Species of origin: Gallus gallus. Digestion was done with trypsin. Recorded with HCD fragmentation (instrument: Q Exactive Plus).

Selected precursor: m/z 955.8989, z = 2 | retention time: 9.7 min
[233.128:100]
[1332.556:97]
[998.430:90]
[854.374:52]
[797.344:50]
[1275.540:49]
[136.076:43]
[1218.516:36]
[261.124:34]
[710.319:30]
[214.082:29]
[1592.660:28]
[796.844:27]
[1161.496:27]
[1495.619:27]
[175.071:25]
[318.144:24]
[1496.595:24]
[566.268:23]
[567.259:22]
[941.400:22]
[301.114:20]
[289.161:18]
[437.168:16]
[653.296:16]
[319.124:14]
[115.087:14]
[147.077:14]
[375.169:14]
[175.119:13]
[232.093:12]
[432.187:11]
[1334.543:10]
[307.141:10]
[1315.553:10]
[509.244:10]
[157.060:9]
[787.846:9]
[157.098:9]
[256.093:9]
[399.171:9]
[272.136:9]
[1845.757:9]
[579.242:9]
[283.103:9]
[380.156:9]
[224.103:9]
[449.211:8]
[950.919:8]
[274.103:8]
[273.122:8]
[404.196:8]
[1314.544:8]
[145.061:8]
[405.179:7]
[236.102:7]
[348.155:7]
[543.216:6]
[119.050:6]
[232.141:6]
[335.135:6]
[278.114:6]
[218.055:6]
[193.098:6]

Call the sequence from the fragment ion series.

Neutral mass 1909.783 Da (precursor m/z 955.8989, 2+).

y series (read from the C-terminus; start 19.018, water plus a proton):
y1 175.119: +156.101 = R
y2 232.141: +57.022 = G
y3 289.161: +57.020 = G
y5 509.244: +220.083 = a gap (could be G + Y, in either order)
y6 566.268: +57.024 = G
y7 653.296: +87.028 = S
y8 710.319: +57.023 = G
y9 797.344: +87.025 = S
y10 854.374: +57.030 = G
y11 941.400: +87.026 = S
y12 998.430: +57.030 = G
y13 1161.496: +163.066 = Y
y14 1218.516: +57.020 = G
y15 1275.540: +57.024 = G
y16 1332.556: +57.016 = G
y17 1495.619: +163.063 = Y
y18 1592.660: +97.041 = P
Interval from the last y ion to the full peptide (MH+): 318.13 = a stretch that the mass alone does not identify

Stepping through the b ions from the N-terminus, beginning from a proton (1.007):
b2 175.071: +174.064 = a gap consistent with S + S
b3 232.093: +57.022 = G
b4 319.124: +87.031 = S
b6 579.242: +260.118 = a gap (could be L/I + M(+15.99), or P + Y, in either order)

What the steps support is (174.064 Da)GSPYGGGYGSGSGSG(220.083 Da)GGR; they leave the rest open.

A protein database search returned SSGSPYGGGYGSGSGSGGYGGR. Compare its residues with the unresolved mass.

Gap 174.064 -> SS (174.064)
Gap 220.083 -> GY (220.085)
The whole peptide comes to 1909.783 Da, against 1909.783 measured.

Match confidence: almost certain, 99%
Ion assignments:
* 136.076 = immonium Y
* 145.061 = int SG
* 147.077 = a2
* 157.060 = b2-18
* 175.071 = b2
* 175.119 = y1
* 214.082 = b3-18
* 232.093 = b3
* 232.141 = y2
* 233.128 = int PY-28
* 261.124 = int PY
* 272.136 = y3-17
* 278.114 = int YGG
* 289.161 = y3
* 301.114 = b4-18
* 318.144 = int PYG
* 319.124 = b4
* 335.135 = int YGGG
* 348.155 = int SPY
* 375.169 = int PYGG
* 405.179 = int GSPY
* 432.187 = int PYGGG
* 509.244 = y5
* 566.268 = y6
* 579.242 = b6
* 653.296 = y7
* 710.319 = y8
* 787.846 = y18-18^2+
* 796.844 = y18^2+
* 797.344 = y9
* 854.374 = y10
* 941.400 = y11
* 998.430 = y12
* 1161.496 = y13
* 1218.516 = y14
* 1275.540 = y15
* 1314.544 = y16-18
* 1315.553 = y16-18 M+1
* 1332.556 = y16
* 1495.619 = y17
* 1592.660 = y18